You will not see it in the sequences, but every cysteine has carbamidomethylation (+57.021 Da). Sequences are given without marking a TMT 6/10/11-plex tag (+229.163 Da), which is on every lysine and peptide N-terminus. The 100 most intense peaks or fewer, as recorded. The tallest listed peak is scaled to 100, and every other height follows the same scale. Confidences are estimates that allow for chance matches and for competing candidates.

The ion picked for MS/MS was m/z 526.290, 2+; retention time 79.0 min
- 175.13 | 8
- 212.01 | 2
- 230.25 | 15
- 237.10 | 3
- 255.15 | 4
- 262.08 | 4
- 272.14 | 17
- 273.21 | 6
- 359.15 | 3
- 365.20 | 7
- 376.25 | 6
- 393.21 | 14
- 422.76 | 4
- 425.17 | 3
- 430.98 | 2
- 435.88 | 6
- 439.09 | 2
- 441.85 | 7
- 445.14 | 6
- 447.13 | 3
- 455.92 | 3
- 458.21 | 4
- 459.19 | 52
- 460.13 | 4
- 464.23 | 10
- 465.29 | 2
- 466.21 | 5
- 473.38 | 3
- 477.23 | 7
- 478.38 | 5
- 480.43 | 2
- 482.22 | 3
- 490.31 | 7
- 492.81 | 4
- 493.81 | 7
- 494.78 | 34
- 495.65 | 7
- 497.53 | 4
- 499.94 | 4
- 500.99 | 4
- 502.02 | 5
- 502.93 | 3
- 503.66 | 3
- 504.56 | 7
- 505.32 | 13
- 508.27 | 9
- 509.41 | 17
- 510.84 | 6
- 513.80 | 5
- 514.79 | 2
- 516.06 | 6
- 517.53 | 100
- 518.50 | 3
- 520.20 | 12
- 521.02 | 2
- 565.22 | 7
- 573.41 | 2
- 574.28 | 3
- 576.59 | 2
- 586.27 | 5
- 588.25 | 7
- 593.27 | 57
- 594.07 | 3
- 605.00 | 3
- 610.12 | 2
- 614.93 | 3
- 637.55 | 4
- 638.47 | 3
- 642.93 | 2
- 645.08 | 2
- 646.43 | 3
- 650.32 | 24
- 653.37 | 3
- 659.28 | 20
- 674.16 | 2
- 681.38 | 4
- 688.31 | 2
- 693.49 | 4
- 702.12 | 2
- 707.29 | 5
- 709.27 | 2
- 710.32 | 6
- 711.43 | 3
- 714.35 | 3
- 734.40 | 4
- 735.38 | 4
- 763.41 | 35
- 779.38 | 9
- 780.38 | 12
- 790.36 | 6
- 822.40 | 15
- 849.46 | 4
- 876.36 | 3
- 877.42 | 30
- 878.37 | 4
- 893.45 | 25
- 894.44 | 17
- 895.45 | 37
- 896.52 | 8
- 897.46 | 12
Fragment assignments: 175.13 [y1 +R], 459.19 [y4 +GIN], 230.25 [y4^2], 588.25 [y5 +E], 659.28 [y6 +A], 393.21 [b1 +Y], 464.23 [b2 +A], 593.27 [b3 +E], 650.32 [b4 +G], 763.41 [b5 +I], 877.42 [b6 +N], 272.14 [y2-17], 365.20 [a1], 517.53 [parent-18^2], 460.13 [y4 iso1], 465.29 [b2 iso1], 878.37 [b6 iso1]
Possible identities:
* YAEGINR, almost certain, 98%
Theoretical neutral mass: 1050.5661 Da; Intensity explained: 45%; Bond coverage: 6 of 6; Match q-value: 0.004

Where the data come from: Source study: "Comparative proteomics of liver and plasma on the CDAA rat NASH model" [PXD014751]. The sample was obtained from Rattus norvegicus. Experimental condition: strain: Han Wistar (RjHan:WI); time: 12 weeks on diet; diet: CDAA and CSAA animals mixed in one TMT plex. Proteolysis was carried out with trypsin. Acquisition details: instrument Orbitrap Fusion Lumos, fragmentation CID. Fragment masses are of low resolution, good to about 0.5 m/z.